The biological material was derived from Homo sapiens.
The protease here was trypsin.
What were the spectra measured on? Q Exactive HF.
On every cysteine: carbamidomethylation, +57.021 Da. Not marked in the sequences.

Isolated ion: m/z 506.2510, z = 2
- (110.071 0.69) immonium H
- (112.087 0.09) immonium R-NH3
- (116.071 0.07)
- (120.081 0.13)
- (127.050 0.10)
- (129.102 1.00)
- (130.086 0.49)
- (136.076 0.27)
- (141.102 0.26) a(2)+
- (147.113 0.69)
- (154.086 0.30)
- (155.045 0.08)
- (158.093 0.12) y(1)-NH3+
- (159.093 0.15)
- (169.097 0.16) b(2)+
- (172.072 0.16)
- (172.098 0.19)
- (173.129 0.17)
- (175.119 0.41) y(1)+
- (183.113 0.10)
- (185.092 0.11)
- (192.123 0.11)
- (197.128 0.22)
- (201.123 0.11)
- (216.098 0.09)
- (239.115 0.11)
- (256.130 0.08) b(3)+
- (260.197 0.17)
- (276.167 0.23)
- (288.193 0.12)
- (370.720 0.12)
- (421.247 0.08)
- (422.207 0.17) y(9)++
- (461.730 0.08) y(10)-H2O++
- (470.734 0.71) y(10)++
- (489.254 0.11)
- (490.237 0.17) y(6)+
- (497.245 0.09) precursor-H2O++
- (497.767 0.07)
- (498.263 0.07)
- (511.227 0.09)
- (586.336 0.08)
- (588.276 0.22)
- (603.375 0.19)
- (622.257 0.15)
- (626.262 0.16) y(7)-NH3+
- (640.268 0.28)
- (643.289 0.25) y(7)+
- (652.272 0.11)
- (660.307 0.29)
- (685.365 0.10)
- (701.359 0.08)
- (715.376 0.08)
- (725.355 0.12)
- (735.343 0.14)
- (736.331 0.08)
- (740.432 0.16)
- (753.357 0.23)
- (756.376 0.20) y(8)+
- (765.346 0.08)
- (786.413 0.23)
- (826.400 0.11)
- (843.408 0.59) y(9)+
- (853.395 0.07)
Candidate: APSIH[+15.9949]GGSGGR
Match confidence: 90%
Molecular formula: C40H66N16O15
Intensity explained: 33%
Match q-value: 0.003
Protein match: Keratin, type I cytoskeletal 19 (KRT19, P08727)
Organism: Homo sapiens